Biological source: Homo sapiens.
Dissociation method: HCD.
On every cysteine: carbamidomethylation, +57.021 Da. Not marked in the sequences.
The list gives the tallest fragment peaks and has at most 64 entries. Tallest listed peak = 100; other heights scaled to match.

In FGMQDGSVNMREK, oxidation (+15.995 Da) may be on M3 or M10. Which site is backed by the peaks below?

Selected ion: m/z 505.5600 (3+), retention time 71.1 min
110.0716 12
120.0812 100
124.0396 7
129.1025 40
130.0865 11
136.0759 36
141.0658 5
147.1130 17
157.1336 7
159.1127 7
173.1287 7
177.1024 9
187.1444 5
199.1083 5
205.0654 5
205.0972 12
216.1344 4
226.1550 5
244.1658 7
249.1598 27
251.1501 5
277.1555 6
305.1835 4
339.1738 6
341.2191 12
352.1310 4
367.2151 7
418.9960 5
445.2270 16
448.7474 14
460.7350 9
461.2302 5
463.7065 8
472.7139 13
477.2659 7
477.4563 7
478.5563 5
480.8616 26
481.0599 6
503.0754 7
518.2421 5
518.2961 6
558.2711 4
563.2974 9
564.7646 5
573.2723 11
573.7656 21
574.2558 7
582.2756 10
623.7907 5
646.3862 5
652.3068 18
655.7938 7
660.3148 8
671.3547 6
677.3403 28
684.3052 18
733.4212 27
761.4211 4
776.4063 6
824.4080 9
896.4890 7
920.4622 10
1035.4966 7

The evidence from y10++ at 582.2756, y5+ at 677.3403 and y8+ at 920.4622 fits M3 and not M10. The site of modification is M3; the peptide is FGM(+15.99)QDGSVNMREK.

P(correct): 0.90
Identified fragments:
  147.11 y1+
  563.30 y4+
  677.34 y5+
  339.17 y5++
  776.41 y6+
  920.46 y8+
  460.74 y8++
  1035.50 y9+
  582.28 y10++
  655.79 y11++
  684.31 y12++
  205.10 b2+
  352.13 b3+
  129.10 y1-H2O+
  130.09 y1-NH3+
  660.31 y5-NH3+
  573.27 y10-H2O++
  573.77 y10-NH3++
  652.31 y12-CH4SO++
  177.10 a2+
  205.07 internal GM(+15.99)
  120.08 imm(F)